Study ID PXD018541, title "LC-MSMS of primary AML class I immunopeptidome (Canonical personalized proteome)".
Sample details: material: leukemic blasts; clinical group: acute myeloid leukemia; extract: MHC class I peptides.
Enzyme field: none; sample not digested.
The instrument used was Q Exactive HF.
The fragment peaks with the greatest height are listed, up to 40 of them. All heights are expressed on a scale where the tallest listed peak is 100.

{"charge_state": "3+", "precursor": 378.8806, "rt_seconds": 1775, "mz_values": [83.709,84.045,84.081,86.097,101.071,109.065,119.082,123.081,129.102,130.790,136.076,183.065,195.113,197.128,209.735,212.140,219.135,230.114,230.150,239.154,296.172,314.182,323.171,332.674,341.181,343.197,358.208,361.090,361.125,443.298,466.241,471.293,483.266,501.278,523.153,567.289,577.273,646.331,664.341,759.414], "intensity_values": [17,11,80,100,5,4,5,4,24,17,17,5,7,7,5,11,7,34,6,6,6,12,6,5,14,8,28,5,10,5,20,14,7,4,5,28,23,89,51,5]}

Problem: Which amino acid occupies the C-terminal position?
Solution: Tyrosine, Y.

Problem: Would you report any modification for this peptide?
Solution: Negative.

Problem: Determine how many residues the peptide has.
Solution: Residue count: 9.

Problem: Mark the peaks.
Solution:
- y3 +QRY, 466.241
- y4 +T, 567.289
- y5 +P, 664.341
- y5^2+, 332.674
- b2 +KT, 230.150
- b3 +Q, 358.208
- b4 +I, 471.293
- y5-H2O, 646.331
- y6-H2O, 759.414
- b2-H2O, 212.140
- b3-NH3, 341.181
- a4, 443.298
- internal TQ, 230.114
- internal TQI, 343.197
- internal PTQR, 483.266
- Q-NH3 immonium, 84.045
- K-NH3 immonium, 84.081
- L/I immonium, 86.097
- Q immonium, 101.071
- Y immonium, 136.076

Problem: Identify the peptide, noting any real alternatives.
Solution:
1) KTQIPTQRY (99%)

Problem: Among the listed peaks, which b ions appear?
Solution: b2, b3 and b4.